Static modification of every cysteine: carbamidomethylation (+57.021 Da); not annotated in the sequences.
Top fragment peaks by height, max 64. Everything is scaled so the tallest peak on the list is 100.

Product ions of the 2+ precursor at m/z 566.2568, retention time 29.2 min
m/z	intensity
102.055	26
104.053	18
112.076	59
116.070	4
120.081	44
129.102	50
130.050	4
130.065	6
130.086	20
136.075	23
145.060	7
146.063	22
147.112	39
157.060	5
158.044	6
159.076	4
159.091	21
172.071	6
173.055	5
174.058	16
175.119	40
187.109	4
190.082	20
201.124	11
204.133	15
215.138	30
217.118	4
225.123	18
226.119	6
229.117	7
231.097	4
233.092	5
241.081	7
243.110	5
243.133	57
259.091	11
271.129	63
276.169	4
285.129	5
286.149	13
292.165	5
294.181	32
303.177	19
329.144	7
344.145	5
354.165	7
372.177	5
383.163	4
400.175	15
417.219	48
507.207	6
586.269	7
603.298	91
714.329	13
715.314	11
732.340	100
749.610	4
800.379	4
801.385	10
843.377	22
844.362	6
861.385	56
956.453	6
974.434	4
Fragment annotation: E immonium (102.055) | a_1 (130.050) | b_1 (158.044) | W immonium (159.091) | y_1 (175.119) | internal-EE-CO (231.097) | internal-EE-H2O (241.081) | internal-NQ (243.110) | a_2 (243.133) | internal-EE (259.091) | b_2 (271.129) | y_2-NH3 (286.149) | y_2 (303.177) | a_3 (372.177) | b_3 (400.175) | y_3 (417.219) | y_4-NH3 (586.269) | y_4 (603.298) | y_5-H2O (714.329) | y_5-NH3 (715.314) | y_5 (732.340) | y_6-H2O (843.377) | y_6-NH3 (844.362) | y_6 (861.385) | y_7-H2O (956.453)
Candidate: [Acetyl]-DLEEWNQR
Match confidence: 99%
Runners-up: none
Precursor error: -0.2 ppm; Organism: Homo sapiens; Neutral mass: 1130.499 Da

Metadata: The sample under study is from Homo sapiens. Experimental condition: run type: fraction series; material: post-mortem brain tissue; clinical group: dementia; fraction: ERLIC fraction 15. Digestion enzyme: trypsin. Spectra were acquired by HCD fragmentation.